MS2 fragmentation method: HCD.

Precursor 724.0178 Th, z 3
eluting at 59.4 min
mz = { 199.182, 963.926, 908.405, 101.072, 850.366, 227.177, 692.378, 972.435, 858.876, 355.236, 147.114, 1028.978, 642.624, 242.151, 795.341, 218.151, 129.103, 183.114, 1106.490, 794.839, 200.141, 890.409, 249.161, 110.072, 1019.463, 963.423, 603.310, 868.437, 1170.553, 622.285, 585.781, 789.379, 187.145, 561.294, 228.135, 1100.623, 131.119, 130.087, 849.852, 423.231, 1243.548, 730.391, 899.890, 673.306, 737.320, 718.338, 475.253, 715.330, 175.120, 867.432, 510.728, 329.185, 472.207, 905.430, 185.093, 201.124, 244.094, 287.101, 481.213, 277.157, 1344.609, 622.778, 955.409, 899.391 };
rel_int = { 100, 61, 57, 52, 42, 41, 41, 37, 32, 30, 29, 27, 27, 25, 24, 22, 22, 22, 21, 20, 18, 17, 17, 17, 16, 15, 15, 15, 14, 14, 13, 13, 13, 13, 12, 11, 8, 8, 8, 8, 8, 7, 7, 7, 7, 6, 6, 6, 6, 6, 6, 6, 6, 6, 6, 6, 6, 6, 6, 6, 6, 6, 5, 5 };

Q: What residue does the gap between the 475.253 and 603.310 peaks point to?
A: Gap: 128.057 | Match: glutamine (Q) | Residue mass: 128.059

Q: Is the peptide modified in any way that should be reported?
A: The answer is no.

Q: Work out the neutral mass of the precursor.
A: First m/z − 1.00728, then × 3: 2169.032 Da.

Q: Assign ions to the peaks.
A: imm Q 101.072, imm H 110.072, y1-H2O 129.103, y1-NH3 130.087, y1 147.114, a2 199.182, y2-H2O 200.141, y2-NH3 201.124, y2 218.151, b2 227.177, int QV 228.135, int LQ 242.151, int QD 244.094, y3-H2O 329.185, b3 355.236, int VQDE 472.207, y4 475.253, y5 603.310, y11²⁺ 622.285, y6 718.338, y13²⁺ 737.320, y7 789.379, y14²⁺ 794.839, y14²⁺ isotope 795.341, y15-H2O²⁺ 849.852, y15-NH3²⁺ 850.366, y15²⁺ 858.876, y8 890.409, y16-H2O²⁺ 899.391, y16-NH3²⁺ 899.890, y16²⁺ 908.405, y17-H2O²⁺ 963.423, y17-NH3²⁺ 963.926, y17²⁺ 972.435, y9 1019.463, y18²⁺ 1028.978, y10 1106.490, y11 1243.548, y12 1344.609

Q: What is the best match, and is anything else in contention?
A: {"ILQVQDETHSETADQQEAK": "99%"}

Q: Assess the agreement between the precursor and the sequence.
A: Theory gives m/z 724.0135; the error is then +6.0 ppm.

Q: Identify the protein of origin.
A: Death-inducer obliterator 1 (DIDO1, Q9BTC0), residues 321 to 339.

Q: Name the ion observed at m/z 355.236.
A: The peak at m/z 355.236 comes from b3, that is, the first 3 residues (ILQ), charge 1+.

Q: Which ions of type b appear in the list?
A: b2 and b3.